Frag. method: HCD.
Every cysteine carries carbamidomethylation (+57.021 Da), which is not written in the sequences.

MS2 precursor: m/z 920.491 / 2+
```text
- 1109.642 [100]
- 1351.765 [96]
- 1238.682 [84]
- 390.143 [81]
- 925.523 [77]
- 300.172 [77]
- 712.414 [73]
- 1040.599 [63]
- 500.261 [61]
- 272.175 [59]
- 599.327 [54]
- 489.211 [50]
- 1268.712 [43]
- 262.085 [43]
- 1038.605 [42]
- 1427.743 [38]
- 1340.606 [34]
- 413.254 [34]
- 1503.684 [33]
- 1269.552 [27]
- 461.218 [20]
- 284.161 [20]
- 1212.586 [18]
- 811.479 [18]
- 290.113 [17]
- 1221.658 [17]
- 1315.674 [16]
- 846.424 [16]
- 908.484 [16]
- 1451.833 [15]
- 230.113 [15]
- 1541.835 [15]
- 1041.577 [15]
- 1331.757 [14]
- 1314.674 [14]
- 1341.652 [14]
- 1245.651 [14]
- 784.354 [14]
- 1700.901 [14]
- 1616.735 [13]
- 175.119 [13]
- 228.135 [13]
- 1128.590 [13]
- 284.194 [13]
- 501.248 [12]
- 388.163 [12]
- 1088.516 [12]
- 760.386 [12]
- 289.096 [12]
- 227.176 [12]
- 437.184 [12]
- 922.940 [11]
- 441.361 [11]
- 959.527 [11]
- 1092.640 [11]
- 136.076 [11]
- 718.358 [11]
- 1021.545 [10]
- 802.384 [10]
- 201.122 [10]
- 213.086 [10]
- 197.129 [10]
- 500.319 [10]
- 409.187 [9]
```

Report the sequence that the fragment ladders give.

The precursor's neutral mass is 1838.967 Da, given m/z 920.491 and charge 2+.

Reading the y ions from the C-terminus, with water plus a proton (19.018) as the start:
y2 230.113: +211.095 = a gap consistent with N + P
y4 500.261: +270.148 = a gap consistent with N + R
y5 599.327: +99.066 = V
y6 712.414: +113.087 = L/I
y7 811.479: +99.065 = V
y8 925.523: +114.044 = N
y9 1038.605: +113.082 = L/I
y10 1109.642: +71.037 = A
y11 1238.682: +129.040 = E
y12 1351.765: +113.083 = L/I
Step from the final y ion to the whole peptide (MH+): 488.21 = a gap (residues unknown)

b ladder as read from the N-terminus, with a proton (1.007) as the base:
b2 262.085: +261.078 = a gap consistent with C(+57.02) + T, or M(+15.99) + N
b3 390.143: +128.058 = Q
b4 489.211: +99.068 = V
b? 802.384: +313.173 = a gap (residues unknown)

From these steps alone: (261.078 Da)QVLEALNVLV(270.148 Da)(211.095 Da). Mass does not tell L from I, so L stands for either.

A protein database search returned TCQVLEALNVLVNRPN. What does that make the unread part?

- TC[Carbamidomethyl]: calculated 261.078, observed 261.078
- NR: calculated 270.144, observed 270.148
- PN: calculated 211.096, observed 211.095
The peptide's calculated mass is 1838.967 Da.

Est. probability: 99%
Interpreted peaks: 230.113 y2, 500.261 y4, 599.327 y5, 712.414 y6, 811.479 y7, 925.523 y8, 1038.605 y9, 1109.642 y10, 1238.682 y11, 1351.765 y12, 262.085 b2, 390.143 b3, 489.211 b4, 802.384 b7, 213.086 y2-17, 908.484 y8-17, 1221.658 y11-17, 784.354 b7-18, 461.218 a4, 228.135 internal QV, 289.096 internal CQ, 388.163 internal CQV, 501.248 internal CQVL